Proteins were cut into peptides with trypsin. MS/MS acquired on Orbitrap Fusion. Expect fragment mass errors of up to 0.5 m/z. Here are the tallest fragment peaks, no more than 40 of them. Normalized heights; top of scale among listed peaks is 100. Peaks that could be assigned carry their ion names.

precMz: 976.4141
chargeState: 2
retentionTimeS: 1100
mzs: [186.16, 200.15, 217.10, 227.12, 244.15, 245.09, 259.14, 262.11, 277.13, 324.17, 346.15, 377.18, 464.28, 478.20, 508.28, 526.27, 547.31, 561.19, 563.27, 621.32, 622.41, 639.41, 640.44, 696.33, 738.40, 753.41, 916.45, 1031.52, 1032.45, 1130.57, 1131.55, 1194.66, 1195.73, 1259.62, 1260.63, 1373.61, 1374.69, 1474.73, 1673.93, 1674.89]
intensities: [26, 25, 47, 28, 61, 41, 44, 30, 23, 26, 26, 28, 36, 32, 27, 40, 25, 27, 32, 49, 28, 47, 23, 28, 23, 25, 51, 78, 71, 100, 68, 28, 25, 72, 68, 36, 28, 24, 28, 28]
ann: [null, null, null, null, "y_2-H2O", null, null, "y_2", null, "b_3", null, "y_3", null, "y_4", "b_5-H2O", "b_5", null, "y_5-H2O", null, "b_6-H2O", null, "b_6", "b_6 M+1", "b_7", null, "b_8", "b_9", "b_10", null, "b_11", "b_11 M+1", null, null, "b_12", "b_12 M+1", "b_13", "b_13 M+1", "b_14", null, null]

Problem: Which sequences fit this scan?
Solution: DAHTTLGGYDVENTTDEN
Confidence: 99%

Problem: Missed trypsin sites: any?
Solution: Count: 0.

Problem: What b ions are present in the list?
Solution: b3, b5, b6, b7, b8, b9, b10, b11, b12, b13 and b14.

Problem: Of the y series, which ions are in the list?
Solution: y2, y3 and y4.